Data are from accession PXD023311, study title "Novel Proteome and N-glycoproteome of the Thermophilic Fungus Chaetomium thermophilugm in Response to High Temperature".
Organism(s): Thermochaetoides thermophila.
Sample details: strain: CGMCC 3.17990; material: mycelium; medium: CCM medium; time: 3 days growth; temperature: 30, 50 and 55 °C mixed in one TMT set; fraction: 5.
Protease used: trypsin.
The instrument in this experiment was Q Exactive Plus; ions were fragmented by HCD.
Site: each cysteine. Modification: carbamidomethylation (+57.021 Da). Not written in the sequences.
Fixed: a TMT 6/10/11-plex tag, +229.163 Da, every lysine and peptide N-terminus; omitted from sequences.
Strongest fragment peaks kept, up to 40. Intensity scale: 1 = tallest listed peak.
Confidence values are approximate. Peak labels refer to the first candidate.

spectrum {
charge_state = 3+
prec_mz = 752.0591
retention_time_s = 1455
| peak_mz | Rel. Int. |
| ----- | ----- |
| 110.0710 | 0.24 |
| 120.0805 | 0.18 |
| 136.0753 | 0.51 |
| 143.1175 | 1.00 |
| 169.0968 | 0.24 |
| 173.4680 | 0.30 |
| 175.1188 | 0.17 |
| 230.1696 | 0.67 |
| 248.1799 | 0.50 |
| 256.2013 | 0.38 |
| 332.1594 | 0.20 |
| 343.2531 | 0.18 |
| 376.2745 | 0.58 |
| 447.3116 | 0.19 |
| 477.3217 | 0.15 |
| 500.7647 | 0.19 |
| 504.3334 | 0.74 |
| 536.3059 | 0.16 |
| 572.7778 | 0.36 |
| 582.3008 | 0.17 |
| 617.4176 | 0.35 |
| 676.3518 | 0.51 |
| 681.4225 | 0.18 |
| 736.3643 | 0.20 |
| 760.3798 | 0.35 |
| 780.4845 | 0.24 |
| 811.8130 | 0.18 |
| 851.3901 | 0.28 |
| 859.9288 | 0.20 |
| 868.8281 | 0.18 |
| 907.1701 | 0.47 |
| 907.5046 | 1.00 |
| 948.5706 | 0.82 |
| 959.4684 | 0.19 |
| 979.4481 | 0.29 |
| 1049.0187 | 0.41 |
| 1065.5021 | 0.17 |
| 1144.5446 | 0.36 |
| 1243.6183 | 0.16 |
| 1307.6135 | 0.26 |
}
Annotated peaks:
y(1) +K: 376.2745
y(2) +C: 536.3059
y(7): 1065.5021
b(1) +L: 343.2531
b(13)++: 859.9288
immonium F: 120.0805
cleaved tag: 230.1696
Call: LVESMFPRPETSDCK
Confidence: 0.90
Calculated mass: 2253.1539 Da; Share of listed intensity explained: 15%; Bond coverage: 4 of 14; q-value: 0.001; Species: Chaetomium thermophilum; Measured neutral mass: 2253.155 Da
Another precursor seems to contribute: LGEM(+15.99)PADQGYPAYLGAK [z=3] - y(2) 447.3116, y(3) 504.3334, y(4) 617.4176, b(4) 676.3518, y(5) 780.4845, y(7) 948.5706, b(7) 959.4684, b(9) 1144.5446, b(10) 1307.6135